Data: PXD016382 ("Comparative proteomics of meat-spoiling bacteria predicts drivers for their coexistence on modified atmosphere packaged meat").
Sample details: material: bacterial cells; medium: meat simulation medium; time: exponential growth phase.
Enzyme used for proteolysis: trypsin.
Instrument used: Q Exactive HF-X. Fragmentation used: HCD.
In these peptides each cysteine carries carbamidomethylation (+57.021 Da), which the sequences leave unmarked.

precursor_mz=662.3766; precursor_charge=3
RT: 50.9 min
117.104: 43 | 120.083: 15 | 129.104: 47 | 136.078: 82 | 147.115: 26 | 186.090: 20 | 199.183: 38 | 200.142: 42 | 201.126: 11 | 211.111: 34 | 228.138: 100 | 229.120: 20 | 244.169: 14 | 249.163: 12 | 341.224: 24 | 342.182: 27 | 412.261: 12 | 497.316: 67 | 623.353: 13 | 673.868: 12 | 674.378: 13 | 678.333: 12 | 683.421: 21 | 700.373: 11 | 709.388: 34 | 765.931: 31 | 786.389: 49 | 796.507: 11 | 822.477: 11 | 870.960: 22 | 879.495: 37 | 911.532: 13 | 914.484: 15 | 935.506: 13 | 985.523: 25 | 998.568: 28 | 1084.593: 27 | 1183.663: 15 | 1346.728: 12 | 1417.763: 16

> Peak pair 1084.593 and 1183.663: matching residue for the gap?
Gap 99.070: valine (V), residue mass 99.068.

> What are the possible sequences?
VQNLIAYVVAKPHEFEK
Confidence: secure, 99%

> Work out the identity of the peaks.
228.138,b(2)
136.078,imm Y
786.389,y(6)
129.104,y(1)-H2O
200.142,a(2)
879.495,y(15)^2
709.388,y(12)^2
211.111,b(2)-NH3
765.931,y(13)^2
342.182,b(3)
1084.593,y(9)
147.115,y(1)
985.523,y(8)
341.224,int NLI
1417.763,y(12)
914.484,y(7)
120.083,imm F
1183.663,y(10)
1346.728,y(11)
412.261,int NLIA
673.868,y(11)^2
822.477,y(14)^2